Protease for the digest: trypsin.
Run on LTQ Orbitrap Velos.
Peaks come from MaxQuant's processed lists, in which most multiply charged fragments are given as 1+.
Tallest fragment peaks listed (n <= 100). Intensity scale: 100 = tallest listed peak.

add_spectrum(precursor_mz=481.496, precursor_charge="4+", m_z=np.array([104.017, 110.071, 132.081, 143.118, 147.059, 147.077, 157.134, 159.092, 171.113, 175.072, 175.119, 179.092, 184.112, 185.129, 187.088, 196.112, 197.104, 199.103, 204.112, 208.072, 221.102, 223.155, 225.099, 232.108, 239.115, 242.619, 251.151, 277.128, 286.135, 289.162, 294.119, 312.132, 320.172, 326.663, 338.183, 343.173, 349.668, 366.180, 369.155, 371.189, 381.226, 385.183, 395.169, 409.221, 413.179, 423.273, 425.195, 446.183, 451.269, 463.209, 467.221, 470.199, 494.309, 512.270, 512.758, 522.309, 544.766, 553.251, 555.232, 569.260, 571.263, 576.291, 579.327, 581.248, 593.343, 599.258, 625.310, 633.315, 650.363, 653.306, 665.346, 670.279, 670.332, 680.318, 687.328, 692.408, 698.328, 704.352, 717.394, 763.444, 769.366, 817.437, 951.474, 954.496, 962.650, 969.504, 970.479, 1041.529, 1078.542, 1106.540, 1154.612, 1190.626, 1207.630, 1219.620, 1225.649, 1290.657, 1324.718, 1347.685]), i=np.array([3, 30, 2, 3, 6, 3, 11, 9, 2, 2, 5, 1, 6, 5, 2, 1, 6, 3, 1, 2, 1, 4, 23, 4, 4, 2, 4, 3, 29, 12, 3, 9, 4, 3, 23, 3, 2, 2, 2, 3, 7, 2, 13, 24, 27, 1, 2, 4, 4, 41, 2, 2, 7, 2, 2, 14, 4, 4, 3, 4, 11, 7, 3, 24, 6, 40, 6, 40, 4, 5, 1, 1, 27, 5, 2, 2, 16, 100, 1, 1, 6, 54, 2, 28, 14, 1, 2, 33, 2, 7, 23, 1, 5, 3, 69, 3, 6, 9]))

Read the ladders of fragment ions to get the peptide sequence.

A neutral mass of 1921.955 Da follows from the precursor at m/z 481.496 with charge 4+.

Reading the y ions from the C-terminus, with water plus a proton (19.018) as the start:
y1 175.119: +156.101 = R
y2 289.162: +114.043 = N
y3 463.209: +174.047 = C(+71.04)
y4 576.291: +113.082 = L/I
y5 633.315: +57.024 = G
y6 704.352: +71.037 = A
y7 817.437: +113.085 = L/I
y8 954.496: +137.059 = H
y9 1041.529: +87.033 = S
y10 1154.612: +113.083 = L/I
y11 1225.649: +71.037 = A
y12 1324.718: +99.069 = V
MH+ exceeds the last y ion by 598.24, corresponding to a gap that this step does not resolve

In the b series, reading runs from the N-terminus and begins at a proton (1.007):
b 175.072: +174.065 = perhaps C(+71.04), or S + S
b 312.132: +137.060 = H
b 413.179: +101.047 = T
b 599.258: +186.079 = W
b 698.328: +99.070 = V
b 769.366: +71.038 = A
b 1106.540: +337.174 = a gap that this step does not resolve
b 1219.620: +113.080 = L/I
b 1290.657: +71.037 = A
b 1347.685: +57.028 = G

That gives <gap 174.065>HTWVALSHLAGLC[+71.0371]NR; these steps do not settle the rest. L is written for L/I.

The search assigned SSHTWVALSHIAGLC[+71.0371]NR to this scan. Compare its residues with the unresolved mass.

174.065 = SS (calculated 174.064)
The whole peptide comes to 1921.958 Da, against 1921.955 measured.

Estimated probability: 0.99
Fragment annotation:
m/z 110.071: immonium H
m/z 143.118: int VA-CO
m/z 147.077: a2+
m/z 157.134: int AL-CO
m/z 159.092: immonium W
m/z 171.113: int VA
m/z 175.072: b2+
m/z 175.119: y1+
m/z 185.129: int AL
m/z 197.104: int SH-CO
m/z 221.102: int HT-H2O
m/z 223.155: int HI-CO
m/z 225.099: int SH
m/z 232.108: y3++
m/z 239.115: int HT
m/z 251.151: int HI
m/z 289.162: y2+
m/z 294.119: b3-H2O+
m/z 312.132: b3+
m/z 320.172: int LSH-H2O
m/z 338.183: int LSH
m/z 349.668: b6++
m/z 385.183: b7++
m/z 395.169: b4-H2O+
m/z 409.221: y7++
m/z 413.179: b4+
m/z 425.195: int HTW
m/z 446.183: y3-NH3+
m/z 451.269: int LSHI
m/z 463.209: y3+
m/z 512.758: y9-NH3++
m/z 544.766: b10-H2O++
m/z 571.263: a5+
m/z 576.291: y4+
m/z 581.248: b5-H2O+
m/z 599.258: b5+
m/z 633.315: y5+
m/z 665.346: b13-H2O++
m/z 670.332: a6+
m/z 680.318: b6-H2O+
m/z 687.328: y6-NH3+
m/z 698.328: b6+
m/z 704.352: y6+
m/z 769.366: b7+
m/z 817.437: y7+
m/z 951.474: b9-H2O+
m/z 954.496: y8+
m/z 1041.529: y9+
m/z 1078.542: a10+
m/z 1106.540: b10+
m/z 1154.612: y10+
m/z 1207.630: y11-H2O+
m/z 1219.620: b11+
m/z 1225.649: y11+
m/z 1290.657: b12+
m/z 1324.718: y12+
m/z 1347.685: b13+